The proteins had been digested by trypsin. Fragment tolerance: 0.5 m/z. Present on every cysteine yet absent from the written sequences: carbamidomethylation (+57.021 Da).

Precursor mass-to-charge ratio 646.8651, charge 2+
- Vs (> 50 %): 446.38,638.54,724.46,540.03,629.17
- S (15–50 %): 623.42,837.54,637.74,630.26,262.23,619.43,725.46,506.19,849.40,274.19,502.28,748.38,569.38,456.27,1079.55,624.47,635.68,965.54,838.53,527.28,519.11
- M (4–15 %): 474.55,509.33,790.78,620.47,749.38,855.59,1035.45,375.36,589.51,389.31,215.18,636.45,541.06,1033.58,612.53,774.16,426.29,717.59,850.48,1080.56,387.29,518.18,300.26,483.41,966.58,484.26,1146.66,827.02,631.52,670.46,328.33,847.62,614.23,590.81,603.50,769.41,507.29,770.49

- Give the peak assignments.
  b2 (215.18); a3 (300.26); b3 (328.33); y3 (389.31); b4 (456.27); y8++ (483.41); y4-NH3 (509.33); y9++ (540.03); b5 (569.38); y10++ (589.51); y5 (623.42); y5 isotope (624.47); parent-H2O++ (637.74); b6 (670.46); y6 (724.46); y6 isotope (725.46); y7 (837.54); y7 isotope (838.53); y8 (965.54); y8 isotope (966.58); b9 (1033.58); b10 (1146.66)

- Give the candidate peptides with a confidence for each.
  DVLQITPHEIK - 99%

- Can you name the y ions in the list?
  y3, y5, y6, y7, y8, y9 and y10.